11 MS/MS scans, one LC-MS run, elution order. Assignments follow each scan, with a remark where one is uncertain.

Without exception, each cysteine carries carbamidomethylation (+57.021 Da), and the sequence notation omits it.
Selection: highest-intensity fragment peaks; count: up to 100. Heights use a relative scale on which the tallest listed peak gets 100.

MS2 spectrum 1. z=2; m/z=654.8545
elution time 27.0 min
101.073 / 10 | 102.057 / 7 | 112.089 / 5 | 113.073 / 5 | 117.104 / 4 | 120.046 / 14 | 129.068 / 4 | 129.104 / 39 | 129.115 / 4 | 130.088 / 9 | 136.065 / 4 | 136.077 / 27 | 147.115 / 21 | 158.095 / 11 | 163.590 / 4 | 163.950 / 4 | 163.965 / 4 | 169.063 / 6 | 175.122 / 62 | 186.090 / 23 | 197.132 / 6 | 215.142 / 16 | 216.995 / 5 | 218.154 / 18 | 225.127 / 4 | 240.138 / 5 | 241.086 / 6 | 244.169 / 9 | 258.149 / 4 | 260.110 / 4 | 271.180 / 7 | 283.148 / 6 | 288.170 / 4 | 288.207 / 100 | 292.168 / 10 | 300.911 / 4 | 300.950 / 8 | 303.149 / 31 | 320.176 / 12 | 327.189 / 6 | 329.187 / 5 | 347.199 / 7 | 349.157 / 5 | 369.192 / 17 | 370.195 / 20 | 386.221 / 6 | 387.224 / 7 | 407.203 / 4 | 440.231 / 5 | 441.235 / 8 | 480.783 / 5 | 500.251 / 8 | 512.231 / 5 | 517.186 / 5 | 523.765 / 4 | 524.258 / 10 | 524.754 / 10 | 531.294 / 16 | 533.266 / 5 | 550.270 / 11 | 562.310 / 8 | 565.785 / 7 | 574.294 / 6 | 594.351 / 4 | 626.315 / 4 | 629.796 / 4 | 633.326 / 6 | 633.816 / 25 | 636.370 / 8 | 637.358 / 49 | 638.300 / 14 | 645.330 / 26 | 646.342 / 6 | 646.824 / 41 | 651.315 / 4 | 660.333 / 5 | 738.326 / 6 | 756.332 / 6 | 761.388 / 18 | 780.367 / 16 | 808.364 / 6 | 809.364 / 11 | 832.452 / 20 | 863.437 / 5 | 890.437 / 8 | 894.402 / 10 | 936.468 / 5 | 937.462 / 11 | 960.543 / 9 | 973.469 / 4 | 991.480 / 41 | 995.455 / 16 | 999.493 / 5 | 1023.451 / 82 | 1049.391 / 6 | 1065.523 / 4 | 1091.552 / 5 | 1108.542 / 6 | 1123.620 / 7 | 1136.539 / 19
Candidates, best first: {"GQYKGETVVEAK": "99%"}
Elemental formula: C57H93N15O20
Intensity explained: 20%
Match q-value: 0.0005
Protein: Large ribosomal subunit protein bL32 (rpmF, A0A1D2KPS4)
Position in protein: 47-58
Organism: Brochothrix thermosphacta
Annotated peaks:
  129.104 y1-H2O
  136.077 immonium Y
  186.090 b2
  147.115 y1
  832.452 y8
  218.154 y2
  158.095 a2
  101.073 immonium Q
  960.543 y9
  130.088 y1-NH3
  562.310 y10 2+
  1123.620 y10
  347.199 y3
  102.057 immonium E
  169.063 b2-NH3
  646.342 parent-NH3 2+
  863.437 b8
  349.157 b3
  480.783 y9 2+
  329.187 y3-H2O
  1091.552 b10

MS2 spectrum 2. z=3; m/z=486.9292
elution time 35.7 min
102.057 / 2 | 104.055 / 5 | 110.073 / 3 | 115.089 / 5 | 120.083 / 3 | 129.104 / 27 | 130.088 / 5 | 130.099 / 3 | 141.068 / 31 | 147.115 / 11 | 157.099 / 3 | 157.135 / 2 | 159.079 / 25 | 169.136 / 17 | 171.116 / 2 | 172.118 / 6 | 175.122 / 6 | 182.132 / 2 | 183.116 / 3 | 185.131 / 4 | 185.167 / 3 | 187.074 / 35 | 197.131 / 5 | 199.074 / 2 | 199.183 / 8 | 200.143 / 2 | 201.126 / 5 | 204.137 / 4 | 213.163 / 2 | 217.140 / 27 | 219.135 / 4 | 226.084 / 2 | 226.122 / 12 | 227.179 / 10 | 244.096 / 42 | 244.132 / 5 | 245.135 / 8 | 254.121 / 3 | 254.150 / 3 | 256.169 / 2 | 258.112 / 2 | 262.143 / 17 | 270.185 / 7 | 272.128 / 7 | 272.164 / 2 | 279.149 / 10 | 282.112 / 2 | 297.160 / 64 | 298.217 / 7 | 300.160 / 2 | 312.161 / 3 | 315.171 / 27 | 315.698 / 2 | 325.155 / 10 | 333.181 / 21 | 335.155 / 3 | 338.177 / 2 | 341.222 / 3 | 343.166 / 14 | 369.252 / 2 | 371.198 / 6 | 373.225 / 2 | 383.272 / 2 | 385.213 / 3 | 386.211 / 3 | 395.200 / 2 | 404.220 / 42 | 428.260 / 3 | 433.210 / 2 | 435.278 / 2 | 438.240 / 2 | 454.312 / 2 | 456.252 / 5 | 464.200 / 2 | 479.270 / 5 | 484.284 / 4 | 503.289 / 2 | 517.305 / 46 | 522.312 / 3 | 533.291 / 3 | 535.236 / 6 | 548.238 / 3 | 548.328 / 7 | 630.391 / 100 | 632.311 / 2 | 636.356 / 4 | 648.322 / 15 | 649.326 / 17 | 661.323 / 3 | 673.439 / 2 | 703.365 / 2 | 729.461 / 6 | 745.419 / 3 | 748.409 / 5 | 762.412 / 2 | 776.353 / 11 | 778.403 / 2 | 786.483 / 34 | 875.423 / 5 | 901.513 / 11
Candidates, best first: {"FRGTATSTNSFIR with an M+1 precursor": "50%"}
Annotated peaks:
  175.122 y1
  636.356 y5
  522.312 y4
  533.291 b5
  120.083 immonium F
  435.278 y3
  703.365 b7-H2O

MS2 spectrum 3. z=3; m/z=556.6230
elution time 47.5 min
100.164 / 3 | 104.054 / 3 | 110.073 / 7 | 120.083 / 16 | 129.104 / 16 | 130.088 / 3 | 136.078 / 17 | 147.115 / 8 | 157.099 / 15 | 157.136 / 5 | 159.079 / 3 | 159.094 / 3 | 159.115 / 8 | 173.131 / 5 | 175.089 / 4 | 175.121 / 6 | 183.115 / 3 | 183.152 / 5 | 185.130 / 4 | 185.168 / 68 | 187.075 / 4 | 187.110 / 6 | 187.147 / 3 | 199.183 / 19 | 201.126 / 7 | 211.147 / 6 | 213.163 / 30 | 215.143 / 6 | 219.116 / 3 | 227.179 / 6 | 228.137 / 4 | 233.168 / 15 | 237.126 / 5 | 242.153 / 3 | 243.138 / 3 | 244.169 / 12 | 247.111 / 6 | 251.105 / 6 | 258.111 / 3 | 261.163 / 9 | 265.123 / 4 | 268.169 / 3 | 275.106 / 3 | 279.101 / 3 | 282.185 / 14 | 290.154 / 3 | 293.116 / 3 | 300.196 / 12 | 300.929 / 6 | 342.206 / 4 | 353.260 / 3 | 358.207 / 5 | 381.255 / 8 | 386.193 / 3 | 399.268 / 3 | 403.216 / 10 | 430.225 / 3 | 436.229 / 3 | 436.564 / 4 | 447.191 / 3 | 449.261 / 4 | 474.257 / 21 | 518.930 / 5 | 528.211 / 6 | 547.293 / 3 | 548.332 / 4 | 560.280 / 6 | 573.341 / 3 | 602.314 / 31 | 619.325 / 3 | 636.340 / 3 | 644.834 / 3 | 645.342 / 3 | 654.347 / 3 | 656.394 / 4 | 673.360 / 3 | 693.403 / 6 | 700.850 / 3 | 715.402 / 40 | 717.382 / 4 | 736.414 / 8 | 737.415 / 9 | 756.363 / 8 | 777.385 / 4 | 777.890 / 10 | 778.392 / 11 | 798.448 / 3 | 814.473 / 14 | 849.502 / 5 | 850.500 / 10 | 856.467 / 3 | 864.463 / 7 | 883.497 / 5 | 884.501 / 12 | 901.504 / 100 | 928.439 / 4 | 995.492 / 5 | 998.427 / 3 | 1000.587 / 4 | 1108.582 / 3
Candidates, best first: {"IAT(-18.01)YELMFDKETPK": "70%"}
Annotated peaks:
  474.257 y4
  136.078 immonium Y
  120.083 immonium F
  129.104 y1-H2O
  244.169 y2
  778.392 y13 2+ M+1
  777.890 y13 2+
  147.115 y1
  864.463 y7
  560.280 b5
  518.930 y13 3+
  995.492 y8
  157.136 a2
  185.130 b2
  717.382 y6
  130.088 y1-NH3
  619.325 y10 2+
  1108.582 y9
  268.169 b3
  673.360 b6
  700.850 y11 2+
  104.054 immonium M

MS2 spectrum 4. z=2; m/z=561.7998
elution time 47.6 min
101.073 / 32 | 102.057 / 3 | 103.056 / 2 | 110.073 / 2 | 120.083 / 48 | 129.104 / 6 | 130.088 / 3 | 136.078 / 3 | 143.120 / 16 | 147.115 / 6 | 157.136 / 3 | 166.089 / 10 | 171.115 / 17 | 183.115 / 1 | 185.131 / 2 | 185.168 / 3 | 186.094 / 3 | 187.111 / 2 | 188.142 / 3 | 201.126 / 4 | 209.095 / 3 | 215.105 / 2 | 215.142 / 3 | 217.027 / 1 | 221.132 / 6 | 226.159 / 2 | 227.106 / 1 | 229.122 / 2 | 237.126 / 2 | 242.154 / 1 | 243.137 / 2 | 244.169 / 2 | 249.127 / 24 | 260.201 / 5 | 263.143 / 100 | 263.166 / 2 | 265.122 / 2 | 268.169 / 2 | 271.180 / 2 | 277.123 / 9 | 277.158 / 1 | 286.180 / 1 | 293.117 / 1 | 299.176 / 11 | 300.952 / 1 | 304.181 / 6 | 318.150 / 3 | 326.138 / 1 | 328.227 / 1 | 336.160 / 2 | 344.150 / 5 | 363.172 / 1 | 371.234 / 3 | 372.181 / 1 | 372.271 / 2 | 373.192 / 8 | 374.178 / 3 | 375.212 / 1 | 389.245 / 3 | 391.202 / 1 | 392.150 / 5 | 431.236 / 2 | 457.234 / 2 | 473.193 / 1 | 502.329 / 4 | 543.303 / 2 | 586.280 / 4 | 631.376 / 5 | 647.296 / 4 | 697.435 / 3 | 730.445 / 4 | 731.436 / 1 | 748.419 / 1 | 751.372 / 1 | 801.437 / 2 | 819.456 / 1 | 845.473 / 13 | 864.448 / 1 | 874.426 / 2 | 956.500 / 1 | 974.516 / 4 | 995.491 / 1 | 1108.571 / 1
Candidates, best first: {"FEDVEIEIK with an M+1 precursor": "99%"}
Elemental formula: C51H80N10O18
Intensity explained: 33%
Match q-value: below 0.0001
Annotated peaks:
  120.083 immonium F
  249.127 a2
  845.473 y7
  277.123 b2
  147.115 y1
  129.104 y1-H2O
  344.150 internal EDV
  392.150 b3
  260.201 y2
  631.376 y5
  974.516 y8
  502.329 y4
  730.445 y6
  389.245 y3
  130.088 y1-NH3
  371.234 y3-H2O
  102.057 immonium E
  457.234 internal DVEI
  956.500 y8-H2O
  473.193 internal EDVE
  372.181 internal EIE
  326.138 internal EDV-H2O

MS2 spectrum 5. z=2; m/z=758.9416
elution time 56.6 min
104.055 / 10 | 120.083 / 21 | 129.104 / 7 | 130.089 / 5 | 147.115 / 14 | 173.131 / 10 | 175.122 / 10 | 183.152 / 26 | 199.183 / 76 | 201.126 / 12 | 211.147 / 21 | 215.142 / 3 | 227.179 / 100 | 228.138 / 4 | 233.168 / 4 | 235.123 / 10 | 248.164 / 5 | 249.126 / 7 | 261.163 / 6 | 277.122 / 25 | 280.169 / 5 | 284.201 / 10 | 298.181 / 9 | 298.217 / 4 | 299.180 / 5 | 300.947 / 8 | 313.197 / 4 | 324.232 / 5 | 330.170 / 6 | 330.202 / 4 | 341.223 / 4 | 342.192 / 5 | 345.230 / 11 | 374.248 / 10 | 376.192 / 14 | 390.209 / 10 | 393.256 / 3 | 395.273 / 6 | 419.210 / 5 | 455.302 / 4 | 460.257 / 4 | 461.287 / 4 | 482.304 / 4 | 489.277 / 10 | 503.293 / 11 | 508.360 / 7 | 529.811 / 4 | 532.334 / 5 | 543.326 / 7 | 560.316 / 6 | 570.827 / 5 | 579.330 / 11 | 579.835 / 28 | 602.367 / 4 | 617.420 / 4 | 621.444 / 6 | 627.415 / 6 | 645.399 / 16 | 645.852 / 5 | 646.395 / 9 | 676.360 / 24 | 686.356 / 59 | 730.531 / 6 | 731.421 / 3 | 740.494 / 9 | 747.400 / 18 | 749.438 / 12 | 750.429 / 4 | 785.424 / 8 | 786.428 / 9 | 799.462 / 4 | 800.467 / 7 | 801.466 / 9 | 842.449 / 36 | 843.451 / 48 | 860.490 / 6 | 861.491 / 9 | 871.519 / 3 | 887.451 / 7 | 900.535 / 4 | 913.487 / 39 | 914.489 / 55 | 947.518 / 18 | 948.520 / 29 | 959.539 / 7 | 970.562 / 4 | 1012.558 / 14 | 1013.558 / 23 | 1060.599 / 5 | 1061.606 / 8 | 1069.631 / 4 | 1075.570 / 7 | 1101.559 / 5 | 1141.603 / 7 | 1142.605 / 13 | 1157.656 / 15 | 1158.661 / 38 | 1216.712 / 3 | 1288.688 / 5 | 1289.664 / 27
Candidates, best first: {"LLMPLSIAPTTETK with an M+2 precursor": "99%"}
Elemental formula: C68H119N15O21S
Intensity explained: 39%
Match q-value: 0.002
Protein: Mechanosensitive ion channel family protein (mscT, A0A291BZ52)
Position in protein: 279-292
Organism: Brochothrix thermosphacta
Annotated peaks:
  227.179 b2
  199.183 a2
  843.451 y8-NH3
  1158.661 y11 M+1
  948.520 y9 M+1
  579.835 y11 2+ M+1
  676.360 y6
  947.518 y9
  747.400 y7
  1157.656 y11
  147.115 y1
  579.330 y11 2+
  104.055 immonium M
  861.491 y8 M+1
  298.181 internal PLS
  1061.606 y10 M+1
  129.104 y1-H2O
  860.490 y8
  130.089 y1-NH3
  342.192 internal LMP
  1060.599 y10
  1288.688 y12
  280.169 internal PLS-H2O
  248.164 y2
  482.304 internal PLSIA

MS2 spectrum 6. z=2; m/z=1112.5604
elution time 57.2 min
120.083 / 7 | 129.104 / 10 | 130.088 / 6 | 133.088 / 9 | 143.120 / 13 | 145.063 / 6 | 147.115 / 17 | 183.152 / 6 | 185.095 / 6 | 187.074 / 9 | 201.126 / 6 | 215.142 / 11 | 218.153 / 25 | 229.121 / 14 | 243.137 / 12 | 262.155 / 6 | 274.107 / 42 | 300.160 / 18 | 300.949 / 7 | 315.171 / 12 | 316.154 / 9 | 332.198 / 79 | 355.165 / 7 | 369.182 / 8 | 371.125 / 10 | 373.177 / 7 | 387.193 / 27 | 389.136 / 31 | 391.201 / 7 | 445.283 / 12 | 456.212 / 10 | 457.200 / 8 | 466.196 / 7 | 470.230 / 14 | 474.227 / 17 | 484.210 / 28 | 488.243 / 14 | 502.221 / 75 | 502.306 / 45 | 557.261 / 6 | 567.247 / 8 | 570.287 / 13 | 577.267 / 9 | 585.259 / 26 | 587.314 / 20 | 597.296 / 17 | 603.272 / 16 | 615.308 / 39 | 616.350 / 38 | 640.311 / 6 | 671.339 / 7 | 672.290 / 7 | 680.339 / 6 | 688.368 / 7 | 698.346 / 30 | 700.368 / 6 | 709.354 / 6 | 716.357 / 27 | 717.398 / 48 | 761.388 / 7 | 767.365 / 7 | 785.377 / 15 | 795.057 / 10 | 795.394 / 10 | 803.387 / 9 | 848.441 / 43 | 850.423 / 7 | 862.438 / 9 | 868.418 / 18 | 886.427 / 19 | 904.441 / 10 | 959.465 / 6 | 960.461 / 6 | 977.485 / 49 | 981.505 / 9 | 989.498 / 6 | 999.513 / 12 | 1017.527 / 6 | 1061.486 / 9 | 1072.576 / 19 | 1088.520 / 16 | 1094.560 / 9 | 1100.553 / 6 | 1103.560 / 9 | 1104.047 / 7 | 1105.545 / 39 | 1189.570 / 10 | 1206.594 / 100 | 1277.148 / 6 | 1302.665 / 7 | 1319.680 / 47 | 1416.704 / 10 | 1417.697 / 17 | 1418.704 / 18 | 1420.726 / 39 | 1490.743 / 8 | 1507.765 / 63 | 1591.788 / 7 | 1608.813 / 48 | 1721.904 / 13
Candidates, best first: {"LDSGELTSTLTQEMTNGINAK with an M+1 precursor": "99%"}
Elemental formula: C91H155N25O37S
Intensity explained: 75%
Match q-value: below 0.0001
Annotated peaks:
  1206.594 y11
  332.198 y3
  502.221 b5
  1507.765 y14
  977.485 y9
  717.398 y7
  1608.813 y15
  1319.680 y12
  502.306 y5
  848.441 y8
  274.107 internal SGE
  1420.726 y13
  615.308 b6
  1105.545 y10
  616.350 y6
  389.136 internal DSGE
  698.346 b7-H2O
  484.210 b5-H2O
  716.357 b7
  387.193 internal SGEL
  218.153 y2
  587.314 a6
  886.427 b9-H2O
  300.160 internal GEL
  474.227 a5
  597.296 b6-H2O
  147.115 y1
  1088.520 y10-NH3
  785.377 b8-H2O
  229.121 b2
  1721.904 y16
  315.171 y3-NH3
  999.513 b10-H2O
  445.283 y4
  243.137 internal EL
  215.142 internal LT
  904.441 b9
  129.104 y1-H2O
  1189.570 y11-NH3
  187.074 internal GE
  803.387 b8
  316.154 b3
  1490.743 y14-NH3
  1302.665 y12-NH3
  1591.788 y15-NH3
  373.177 b4
  355.165 b4-H2O
  700.368 y7-NH3
  145.063 internal SG
  960.461 y9-NH3
  201.126 a2
  1100.553 b11-H2O
  130.088 y1-NH3
  1017.527 b10
  989.498 y19-NH3 2+

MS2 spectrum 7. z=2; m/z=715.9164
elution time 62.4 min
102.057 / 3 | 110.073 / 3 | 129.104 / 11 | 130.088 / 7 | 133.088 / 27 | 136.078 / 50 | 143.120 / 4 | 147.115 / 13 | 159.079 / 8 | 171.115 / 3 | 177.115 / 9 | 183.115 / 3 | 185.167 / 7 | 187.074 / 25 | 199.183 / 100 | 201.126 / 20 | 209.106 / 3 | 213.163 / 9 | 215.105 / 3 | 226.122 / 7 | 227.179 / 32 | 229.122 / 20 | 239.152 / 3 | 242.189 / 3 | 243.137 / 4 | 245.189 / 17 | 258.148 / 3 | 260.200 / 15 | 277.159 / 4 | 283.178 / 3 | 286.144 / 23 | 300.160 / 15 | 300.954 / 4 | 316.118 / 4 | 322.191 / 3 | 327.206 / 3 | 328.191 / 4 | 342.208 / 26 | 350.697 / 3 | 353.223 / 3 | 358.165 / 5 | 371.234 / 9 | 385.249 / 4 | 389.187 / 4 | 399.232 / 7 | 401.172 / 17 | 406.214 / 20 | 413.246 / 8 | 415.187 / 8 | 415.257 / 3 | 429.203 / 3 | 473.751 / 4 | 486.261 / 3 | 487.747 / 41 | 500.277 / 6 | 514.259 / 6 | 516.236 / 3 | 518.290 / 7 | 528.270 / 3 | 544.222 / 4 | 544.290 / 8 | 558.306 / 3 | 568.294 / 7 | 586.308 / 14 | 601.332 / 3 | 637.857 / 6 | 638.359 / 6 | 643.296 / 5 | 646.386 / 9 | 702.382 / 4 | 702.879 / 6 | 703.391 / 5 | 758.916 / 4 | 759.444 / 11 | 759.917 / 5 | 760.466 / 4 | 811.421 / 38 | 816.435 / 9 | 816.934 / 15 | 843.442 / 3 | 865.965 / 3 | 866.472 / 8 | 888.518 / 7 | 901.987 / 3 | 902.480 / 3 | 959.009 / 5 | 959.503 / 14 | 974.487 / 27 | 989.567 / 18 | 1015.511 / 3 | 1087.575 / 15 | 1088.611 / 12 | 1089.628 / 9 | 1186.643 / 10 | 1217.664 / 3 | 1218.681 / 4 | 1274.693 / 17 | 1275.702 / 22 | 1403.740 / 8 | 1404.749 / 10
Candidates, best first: {"HAITYPQYLVLL": "99%"}
Elemental formula: C70H107N15O17
Intensity explained: 28%
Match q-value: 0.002
Protein: MarR family transcriptional regulator (BTBSAS_110052, A0A1D2KYV2)
Position in protein: 29-40
Organism: Brochothrix thermosphacta
Annotated peaks:
  136.078 immonium Y
  487.747 b8 2+
  811.421 b7
  227.179 y2-H2O
  974.487 b8
  406.214 b7 2+
  245.189 y2
  1087.575 b9
  586.308 b5
  1186.643 b10
  544.290 b9 2+
  568.294 b5-H2O
  389.187 internal YPQ
  110.073 immonium H
  209.106 b2
  322.191 b3

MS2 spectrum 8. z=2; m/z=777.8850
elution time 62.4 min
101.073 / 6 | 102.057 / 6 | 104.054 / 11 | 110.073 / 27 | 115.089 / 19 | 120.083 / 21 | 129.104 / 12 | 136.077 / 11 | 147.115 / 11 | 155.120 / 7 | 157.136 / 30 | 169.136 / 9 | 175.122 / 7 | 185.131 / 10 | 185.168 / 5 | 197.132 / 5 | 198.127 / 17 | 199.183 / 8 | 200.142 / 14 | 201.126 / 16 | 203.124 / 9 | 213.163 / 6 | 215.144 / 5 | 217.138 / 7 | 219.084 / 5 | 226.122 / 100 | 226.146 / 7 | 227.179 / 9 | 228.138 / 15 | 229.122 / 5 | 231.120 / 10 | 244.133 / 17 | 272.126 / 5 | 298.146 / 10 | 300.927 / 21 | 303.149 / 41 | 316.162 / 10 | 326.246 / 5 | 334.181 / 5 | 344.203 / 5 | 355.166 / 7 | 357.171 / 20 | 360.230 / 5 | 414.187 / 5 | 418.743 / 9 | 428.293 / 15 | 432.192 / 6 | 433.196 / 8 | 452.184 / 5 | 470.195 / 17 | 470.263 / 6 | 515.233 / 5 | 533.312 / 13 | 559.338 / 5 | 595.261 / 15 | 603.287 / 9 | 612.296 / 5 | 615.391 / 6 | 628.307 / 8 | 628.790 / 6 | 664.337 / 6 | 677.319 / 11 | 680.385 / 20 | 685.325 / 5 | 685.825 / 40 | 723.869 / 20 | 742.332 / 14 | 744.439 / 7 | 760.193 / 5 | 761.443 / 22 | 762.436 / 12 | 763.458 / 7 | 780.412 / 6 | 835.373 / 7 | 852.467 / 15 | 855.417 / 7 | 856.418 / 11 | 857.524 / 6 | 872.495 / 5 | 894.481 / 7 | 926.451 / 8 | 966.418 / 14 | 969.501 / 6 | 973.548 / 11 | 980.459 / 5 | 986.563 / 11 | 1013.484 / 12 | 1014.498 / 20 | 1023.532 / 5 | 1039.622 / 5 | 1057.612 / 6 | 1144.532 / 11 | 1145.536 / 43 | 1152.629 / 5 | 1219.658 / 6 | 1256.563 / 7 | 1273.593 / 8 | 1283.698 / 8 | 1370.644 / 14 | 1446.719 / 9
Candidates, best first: {"ALPQ(+0.98)MSALFYEHF": "45%", "ALPQMSALFYEHF with an M+1 precursor": "45%"}
A deamidated peptide is hard to tell from a heavier isotope of the unmodified one.
Annotated peaks (best match):
  303.149 y2
  685.825 y11 2+
  157.136 a2
  110.073 immonium H
  120.083 immonium F
  595.261 y4
  742.332 y5
  1013.484 y8
  136.077 immonium Y
  1144.532 y9
  104.054 immonium M
  185.131 b2
  926.451 y7
  855.417 y6
  432.192 y3
  102.057 immonium E
  414.187 y3-H2O

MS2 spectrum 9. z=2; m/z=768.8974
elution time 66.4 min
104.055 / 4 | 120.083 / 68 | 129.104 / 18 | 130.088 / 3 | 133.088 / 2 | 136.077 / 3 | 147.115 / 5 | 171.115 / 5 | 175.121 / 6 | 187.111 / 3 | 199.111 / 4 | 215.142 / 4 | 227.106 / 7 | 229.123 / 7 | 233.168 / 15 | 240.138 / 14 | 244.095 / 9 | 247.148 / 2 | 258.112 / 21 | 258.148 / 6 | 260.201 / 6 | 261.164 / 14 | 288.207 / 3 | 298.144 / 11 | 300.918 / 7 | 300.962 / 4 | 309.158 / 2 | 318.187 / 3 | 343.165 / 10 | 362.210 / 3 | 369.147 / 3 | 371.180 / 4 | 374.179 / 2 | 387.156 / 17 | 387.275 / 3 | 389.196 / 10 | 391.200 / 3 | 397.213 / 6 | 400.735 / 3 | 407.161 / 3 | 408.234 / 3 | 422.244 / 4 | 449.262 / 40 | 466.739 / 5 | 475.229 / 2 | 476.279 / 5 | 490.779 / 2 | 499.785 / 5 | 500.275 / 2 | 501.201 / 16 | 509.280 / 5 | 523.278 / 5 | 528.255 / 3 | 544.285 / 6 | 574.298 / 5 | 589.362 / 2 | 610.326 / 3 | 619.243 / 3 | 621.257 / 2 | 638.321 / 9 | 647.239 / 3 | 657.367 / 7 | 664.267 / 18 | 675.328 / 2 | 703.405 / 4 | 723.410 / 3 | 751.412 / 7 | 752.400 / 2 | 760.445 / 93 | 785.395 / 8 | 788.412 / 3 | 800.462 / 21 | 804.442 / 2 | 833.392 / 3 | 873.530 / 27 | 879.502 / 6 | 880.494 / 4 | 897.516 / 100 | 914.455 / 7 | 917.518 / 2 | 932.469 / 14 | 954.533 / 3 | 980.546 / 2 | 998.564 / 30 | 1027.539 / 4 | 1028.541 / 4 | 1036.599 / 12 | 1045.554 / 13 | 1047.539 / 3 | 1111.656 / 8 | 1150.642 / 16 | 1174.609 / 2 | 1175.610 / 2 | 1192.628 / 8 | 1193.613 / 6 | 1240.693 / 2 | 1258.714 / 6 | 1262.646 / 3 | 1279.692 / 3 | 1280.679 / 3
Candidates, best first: {"(+43.01)-DVENYIPFEVLR": "80%"}
Annotated peaks:
  760.445 y6
  120.083 immonium F
  873.530 y7
  258.112 b2
  664.267 b5
  387.156 b3
  501.201 b4
  1150.642 y9
  1036.599 y8
  343.165 internal VEN
  175.121 y1
  407.161 internal ENY
  136.077 immonium Y
  391.200 internal NYI
  1279.692 y10
  387.275 y3
  647.239 b5-NH3
  369.147 b3-H2O
  288.207 y2
  374.179 internal PFE

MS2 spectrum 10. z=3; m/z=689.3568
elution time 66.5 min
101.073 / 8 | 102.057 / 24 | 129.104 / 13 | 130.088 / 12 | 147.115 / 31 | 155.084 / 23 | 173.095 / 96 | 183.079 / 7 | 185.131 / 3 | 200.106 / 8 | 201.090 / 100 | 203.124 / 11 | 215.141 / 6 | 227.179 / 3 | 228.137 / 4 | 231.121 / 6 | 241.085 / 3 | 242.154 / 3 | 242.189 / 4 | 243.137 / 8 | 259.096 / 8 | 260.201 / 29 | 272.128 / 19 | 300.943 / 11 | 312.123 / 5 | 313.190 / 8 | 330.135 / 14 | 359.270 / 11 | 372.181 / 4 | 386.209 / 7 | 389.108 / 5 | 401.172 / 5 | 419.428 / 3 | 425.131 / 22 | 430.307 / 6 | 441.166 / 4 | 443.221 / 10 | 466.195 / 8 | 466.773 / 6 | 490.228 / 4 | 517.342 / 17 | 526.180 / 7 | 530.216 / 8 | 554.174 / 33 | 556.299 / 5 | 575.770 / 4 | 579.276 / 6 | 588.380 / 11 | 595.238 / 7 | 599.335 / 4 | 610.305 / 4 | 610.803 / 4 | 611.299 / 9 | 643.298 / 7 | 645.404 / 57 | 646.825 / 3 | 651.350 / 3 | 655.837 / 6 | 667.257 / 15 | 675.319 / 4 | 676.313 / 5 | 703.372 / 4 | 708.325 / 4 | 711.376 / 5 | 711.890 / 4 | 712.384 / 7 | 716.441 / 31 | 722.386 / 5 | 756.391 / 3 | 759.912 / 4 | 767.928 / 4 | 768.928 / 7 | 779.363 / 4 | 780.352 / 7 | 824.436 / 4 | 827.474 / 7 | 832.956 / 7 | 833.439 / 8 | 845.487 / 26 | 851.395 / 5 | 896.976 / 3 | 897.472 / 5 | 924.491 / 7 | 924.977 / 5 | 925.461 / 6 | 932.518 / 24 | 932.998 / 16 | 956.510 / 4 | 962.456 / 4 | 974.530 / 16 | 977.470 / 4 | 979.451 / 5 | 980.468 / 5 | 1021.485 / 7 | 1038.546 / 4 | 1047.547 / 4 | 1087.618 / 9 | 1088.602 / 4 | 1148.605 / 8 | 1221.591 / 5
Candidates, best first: no reliable match

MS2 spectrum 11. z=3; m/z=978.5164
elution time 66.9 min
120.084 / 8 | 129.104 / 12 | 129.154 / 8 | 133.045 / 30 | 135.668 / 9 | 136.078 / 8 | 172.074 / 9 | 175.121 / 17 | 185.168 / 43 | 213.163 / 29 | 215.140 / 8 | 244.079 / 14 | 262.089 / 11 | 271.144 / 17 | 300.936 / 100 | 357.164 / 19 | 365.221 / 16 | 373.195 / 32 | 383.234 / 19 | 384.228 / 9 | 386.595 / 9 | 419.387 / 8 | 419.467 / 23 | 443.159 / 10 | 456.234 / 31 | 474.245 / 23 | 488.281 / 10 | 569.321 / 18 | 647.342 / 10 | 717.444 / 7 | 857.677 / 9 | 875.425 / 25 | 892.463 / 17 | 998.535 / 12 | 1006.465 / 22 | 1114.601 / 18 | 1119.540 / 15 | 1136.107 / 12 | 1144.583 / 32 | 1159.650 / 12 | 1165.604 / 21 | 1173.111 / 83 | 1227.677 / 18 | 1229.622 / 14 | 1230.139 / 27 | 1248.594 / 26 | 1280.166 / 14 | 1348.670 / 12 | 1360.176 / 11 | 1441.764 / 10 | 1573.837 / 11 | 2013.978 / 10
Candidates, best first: {"IVCTIGPASESVEKLVELMNNGMNVAR with an M+2 precursor": "90%"}
Elemental formula: C123H211N35O41S3
Intensity explained: 48%
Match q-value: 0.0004
Protein: Pyruvate kinase (pyk, A0A1D2LXA8)
Position in protein: 6-32
Organism: Brochothrix thermosphacta
Annotated peaks:
  1173.111 y22 2+
  185.168 a2
  1144.583 y21 2+
  373.195 b3
  456.234 b4-H2O
  133.045 immonium C(cam)
  213.163 b2
  1248.594 y11
  875.425 y8
  474.245 b4
  1006.465 y9
  569.321 b5-H2O
  175.121 y1
  1119.540 y10
  1229.622 y23 2+
  1280.166 y24 2+
  1360.176 y25 2+
  647.342 y6

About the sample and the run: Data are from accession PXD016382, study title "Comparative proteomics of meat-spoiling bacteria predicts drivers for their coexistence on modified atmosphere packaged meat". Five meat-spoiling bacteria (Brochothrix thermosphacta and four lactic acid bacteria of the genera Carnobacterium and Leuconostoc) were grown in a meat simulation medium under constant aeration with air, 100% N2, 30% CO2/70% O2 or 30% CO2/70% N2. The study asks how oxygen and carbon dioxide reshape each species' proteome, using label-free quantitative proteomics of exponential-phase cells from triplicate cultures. Sample conditions: material: bacterial cells; medium: meat simulation medium; time: exponential growth phase. Proteins were subjected to digestion with trypsin. How were the spectra acquired? On Q Exactive HF-X, using HCD.